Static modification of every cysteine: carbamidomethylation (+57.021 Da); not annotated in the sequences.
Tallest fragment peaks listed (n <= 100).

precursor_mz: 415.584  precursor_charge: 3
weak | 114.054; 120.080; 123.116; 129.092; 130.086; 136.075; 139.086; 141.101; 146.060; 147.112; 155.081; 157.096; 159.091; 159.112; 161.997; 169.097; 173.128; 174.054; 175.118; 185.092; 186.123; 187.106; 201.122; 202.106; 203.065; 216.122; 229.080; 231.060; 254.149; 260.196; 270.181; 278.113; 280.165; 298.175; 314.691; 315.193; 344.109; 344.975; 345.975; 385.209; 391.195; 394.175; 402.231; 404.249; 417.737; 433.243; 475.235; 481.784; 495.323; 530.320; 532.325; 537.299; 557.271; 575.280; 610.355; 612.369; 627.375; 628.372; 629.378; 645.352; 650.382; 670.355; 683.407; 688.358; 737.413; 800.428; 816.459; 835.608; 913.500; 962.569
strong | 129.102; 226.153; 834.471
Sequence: GKPKPSISW[Trp->Kynurenin]LK
Match confidence: highly likely
Mods: oxidation to kynurenine on W9 | Calculated monoisotopic mass: 1243.7289 Da | Backbone bonds with an ion: 8 of 10 | Protein match: Titin (Ttn, A2ASS6) | Residues: 29378-29388 | Protein's organism: Mus musculus | Measured neutral mass: 1243.730 Da
Fragment assignments: 129.10 y1-H2O, 834.47 y7, 186.12 b2, 537.30 y4, 417.74 y7^2, 530.32 y9^2, 816.46 y7-H2O, 737.41 y6, 169.10 b2-NH3, 575.28 internal PSISW[Trp->Kynurenin], 147.11 y1, 130.09 y1-NH3, 260.20 y2, 481.78 y8^2, 650.38 y5, 688.36 internal PSISW[Trp->Kynurenin]L, 391.20 internal ISW[Trp->Kynurenin], 280.17 internal PSI-H2O, 298.18 internal PSI, 159.09 immonium W, 433.24 y3-NH3, 610.36 internal PKPSIS, 962.57 y8, 385.21 internal PSIS

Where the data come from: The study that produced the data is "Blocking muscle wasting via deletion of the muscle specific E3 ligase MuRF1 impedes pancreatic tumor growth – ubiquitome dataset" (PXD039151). The analysed material came from Mus musculus. Tibialis anterior muscles pooled per group (3-6 mice), proteins extracted and trypsin digested, diGly (K-ε-GG) peptides enriched with the PTMScan Ubiquitin Remnant Motif kit, LC-MS/MS on Orbitrap Fusion Lumos. The sample: material: tibialis anterior muscle (pooled); extract: diGly (K-ε-GG) ubiquitin remnant peptide enrichment. The enzyme used for digestion was trypsin. Precursors were fragmented using HCD; instrument: Orbitrap Fusion Lumos.